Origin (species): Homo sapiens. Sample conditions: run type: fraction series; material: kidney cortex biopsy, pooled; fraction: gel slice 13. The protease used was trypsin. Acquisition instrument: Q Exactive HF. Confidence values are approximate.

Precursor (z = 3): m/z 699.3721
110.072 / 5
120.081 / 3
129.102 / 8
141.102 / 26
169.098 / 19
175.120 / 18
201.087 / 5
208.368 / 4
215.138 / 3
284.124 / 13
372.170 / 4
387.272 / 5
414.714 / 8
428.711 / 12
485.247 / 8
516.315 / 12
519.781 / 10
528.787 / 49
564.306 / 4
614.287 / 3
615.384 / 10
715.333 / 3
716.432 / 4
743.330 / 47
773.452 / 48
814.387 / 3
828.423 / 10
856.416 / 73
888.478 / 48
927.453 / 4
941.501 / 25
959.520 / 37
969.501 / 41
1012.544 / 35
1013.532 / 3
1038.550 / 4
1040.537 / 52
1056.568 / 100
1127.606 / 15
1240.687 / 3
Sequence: AREQEELLAPADGTVELVR
Assignment confidence: 0.99
Mods: none | Elemental formula: C89H150N26O32 | Precursor mass error: +1.7 ppm | Explained intensity: 94% | Cleavages seen: 14 of 18 | Protein match: Thymidine phosphorylase (TYMP, P19971) | Protein positions: 375-393 | Protein's organism: Homo sapiens | Neutral mass: 2095.094 Da
Labelled peaks: {"internal AP-CO": 141.10, "internal AP": 169.10, "y1": 175.12, "internal PAD": 284.12, "b6++": 372.17, "y3": 387.27, "b7++": 428.71, "b4": 485.25, "y4": 516.32, "y10-H2O++": 519.78, "y10++": 528.79, "y11++": 564.31, "b5": 614.29, "y5": 615.38, "a6": 715.33, "y6": 716.43, "b6": 743.33, "y7": 773.45, "a7": 828.42, "b7": 856.42, "y8": 888.48, "y9-H2O": 941.50, "y9": 959.52, "b8": 969.50, "a9": 1012.54, "y10-H2O": 1038.55, "b9": 1040.54, "y10": 1056.57, "y11": 1127.61, "y12": 1240.69}